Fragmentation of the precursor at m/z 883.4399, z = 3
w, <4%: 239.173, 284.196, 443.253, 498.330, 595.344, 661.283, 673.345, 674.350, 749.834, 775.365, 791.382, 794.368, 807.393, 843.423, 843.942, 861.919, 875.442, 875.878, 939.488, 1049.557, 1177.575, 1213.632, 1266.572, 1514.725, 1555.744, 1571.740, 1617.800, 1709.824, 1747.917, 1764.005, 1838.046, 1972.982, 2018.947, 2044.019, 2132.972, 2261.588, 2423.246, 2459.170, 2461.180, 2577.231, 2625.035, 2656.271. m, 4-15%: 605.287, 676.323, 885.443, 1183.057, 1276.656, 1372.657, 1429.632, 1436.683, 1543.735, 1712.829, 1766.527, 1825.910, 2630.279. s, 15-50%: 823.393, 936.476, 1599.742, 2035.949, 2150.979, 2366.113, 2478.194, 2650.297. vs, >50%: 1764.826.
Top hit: AVLK(hib)DPNDHTVC(cam)YLLFANQSEK - 90%
Modifications: hydroxyisobutyrylation on K4 and carbamidomethylation on C12
Molecular formula: C117H182N30O38S
Intensity explained: 56%
Bond coverage: 14 of 21
Source protein: NADH-cytochrome b5 reductase 3 (Cyb5r3, Q9DCN2)
Location: 193-214
Organism: Mus musculus
Order not fixed by the main ion series: P6-D8, H9-T10, N18-K22
Matched peaks:
ion	m/z
b3	284.196
int LK(hib)D	443.253
b4	498.330
b5-H2O	595.344
y5	605.287
y6	676.323
y7	823.393
y8	936.476
y9	1049.557
b10	1177.575
y19++	1183.057
b11	1276.656
y11	1372.657
b12	1436.683
y13-NH3	1555.744
a13	1571.740
b13	1599.742
y14	1709.824
b14	1712.829
b15	1825.910
b16	1972.982
y17	2035.949
b17	2044.019
y18-H2O	2132.972
y18	2150.979
y20-NH3	2461.180
y20	2478.194
y21	2577.231

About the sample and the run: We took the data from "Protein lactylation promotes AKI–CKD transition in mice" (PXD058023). The sample was obtained from Mus musculus. The sample: material: kidney. Digest: trypsin. Instrument of acquisition: timsTOF Pro. The peak lists were processed by MaxQuant, which moves fragments of known charge to their 1+ m/z.